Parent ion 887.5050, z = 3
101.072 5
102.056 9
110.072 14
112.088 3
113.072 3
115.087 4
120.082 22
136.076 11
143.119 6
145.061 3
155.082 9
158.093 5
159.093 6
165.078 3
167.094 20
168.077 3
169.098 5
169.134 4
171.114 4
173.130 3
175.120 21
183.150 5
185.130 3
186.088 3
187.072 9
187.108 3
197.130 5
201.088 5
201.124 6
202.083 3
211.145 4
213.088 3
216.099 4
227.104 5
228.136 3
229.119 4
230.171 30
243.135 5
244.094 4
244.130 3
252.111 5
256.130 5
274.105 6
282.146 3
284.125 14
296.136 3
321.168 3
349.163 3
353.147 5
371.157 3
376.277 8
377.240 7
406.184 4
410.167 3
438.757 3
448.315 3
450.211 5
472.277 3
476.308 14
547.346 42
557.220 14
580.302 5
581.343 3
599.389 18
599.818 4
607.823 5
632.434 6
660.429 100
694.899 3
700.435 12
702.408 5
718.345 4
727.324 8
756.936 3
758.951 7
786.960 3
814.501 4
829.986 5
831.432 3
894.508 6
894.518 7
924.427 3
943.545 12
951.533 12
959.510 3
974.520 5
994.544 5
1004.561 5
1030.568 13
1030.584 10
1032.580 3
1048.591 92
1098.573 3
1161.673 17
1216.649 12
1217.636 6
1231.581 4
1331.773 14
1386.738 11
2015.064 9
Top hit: (+229.16)-FVALPGESGELGILPGH(+57.02)TPLITR
Probability correct: 90%
Modifications: a TMT 6/10/11-plex tag on the N-terminus and carbamidomethylation on H17; Chemical formula: C119[13C]4H199N30[15N]O34; Calculated monoisotopic mass: 2659.4900 Da; Matched intensity: 69%; Backbone bonds with an ion: 17 of 22; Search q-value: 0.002; Protein match: ATP synthase epsilon chain (atpC, Q0K5M8); Location: 22-44; Precursor neutral mass: 2659.493 Da; Residues whose order the peaks leave open: P5-G6, G9-E10, P19-T22
Assignments:
102.056	imm E
110.072	imm H
112.088	imm R-NH3
120.082	imm F
143.119	internal VA-CO
145.061	internal SG
155.082	internal PG
158.093	y1-NH3
171.114	internal VA
175.120	y1
183.150	internal LP-CO
185.130	internal AL
187.072	internal GE
211.145	internal LP
230.171	tag ion
243.135	internal EL
252.111	internal GH(+57.02)
274.105	internal GES
284.125	internal PGE
296.136	internal H(+57.02)T
349.163	internal PGH(+57.02)
371.157	internal PGES
377.240	b1
438.757	y7-H2O(2+)
448.315	a2
450.211	internal PGH(+57.02)T
476.308	b2
547.346	b3
557.220	internal PGESGE
581.343	y10(2+)
599.389	y5
632.434	a4
660.429	b4
700.435	y6
814.501	b6
894.518	y7
943.545	b7
951.533	y8
1030.584	b8
1048.591	y9
1161.673	y10
1216.649	b10
1331.773	y12
1386.738	b12

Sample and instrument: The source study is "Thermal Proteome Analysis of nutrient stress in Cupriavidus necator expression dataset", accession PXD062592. Sample species: Cupriavidus necator H16. Conditions of this sample: strain: H16; material: cells. The protease here was trypsin. Instrument for these spectra: Q Exactive. The peak lists were processed by MaxQuant, which moves fragments of known charge to their 1+ m/z.